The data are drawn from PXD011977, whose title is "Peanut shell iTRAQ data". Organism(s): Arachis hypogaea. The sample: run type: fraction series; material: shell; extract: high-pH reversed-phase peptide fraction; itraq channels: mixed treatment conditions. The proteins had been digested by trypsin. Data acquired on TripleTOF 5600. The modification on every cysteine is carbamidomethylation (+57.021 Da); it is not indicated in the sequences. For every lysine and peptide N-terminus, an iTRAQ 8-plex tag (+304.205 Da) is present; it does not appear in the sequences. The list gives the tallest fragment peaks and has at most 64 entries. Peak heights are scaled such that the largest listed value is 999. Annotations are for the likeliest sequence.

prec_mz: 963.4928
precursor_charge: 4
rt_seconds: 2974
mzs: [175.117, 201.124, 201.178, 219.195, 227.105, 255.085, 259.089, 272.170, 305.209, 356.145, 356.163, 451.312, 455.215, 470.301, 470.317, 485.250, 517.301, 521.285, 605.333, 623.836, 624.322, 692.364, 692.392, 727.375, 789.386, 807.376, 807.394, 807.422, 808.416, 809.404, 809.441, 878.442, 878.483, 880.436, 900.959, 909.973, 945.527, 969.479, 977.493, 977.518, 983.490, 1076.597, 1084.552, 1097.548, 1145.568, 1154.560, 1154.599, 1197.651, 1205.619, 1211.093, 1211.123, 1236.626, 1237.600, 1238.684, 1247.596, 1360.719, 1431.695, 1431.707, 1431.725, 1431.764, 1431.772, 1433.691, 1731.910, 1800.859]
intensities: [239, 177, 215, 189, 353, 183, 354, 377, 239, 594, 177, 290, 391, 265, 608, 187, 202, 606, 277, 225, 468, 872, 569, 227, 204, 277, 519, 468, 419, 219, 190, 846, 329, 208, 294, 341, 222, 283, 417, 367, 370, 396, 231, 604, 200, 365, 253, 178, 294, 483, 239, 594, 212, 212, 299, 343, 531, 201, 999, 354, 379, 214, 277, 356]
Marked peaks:
y1 +R: 175.12
y2 +P: 272.17
y5 +YGL: 605.33
y6 +S: 692.36
b2 +TD: 521.29
b9^2+: 624.32
b10 +L: 1360.72
b11 +A: 1431.77
b13^2+ +GE: 809.40
b14 +N: 1731.91
b15^2+ +S: 909.97
b16^2+ +F: 983.49
b18^2+ +ID: 1097.55
b19^2+ +N: 1154.56
b20^2+ +L: 1211.12
y7-NH3: 789.39
y16-NH3^2+: 878.44
y23-NH3^2+: 1237.60
b15-H2O: 1800.86
b15-H2O^2+: 900.96
b19-H2O^2+: 1145.57
int. PEE: 356.15
tag ion: 305.21
Match: TDSRPSIAN[+0.9840]LAGENSFIDNLPEEVVANSYGLPR (uncertain, 50%); or TDSRPSIANLAGENSFIDNLPEEVVAN[+0.9840]SYGLPR (outside chance, 35%)
Same sequence; the site is what is uncertain.
Neutral mass: 3849.942 Da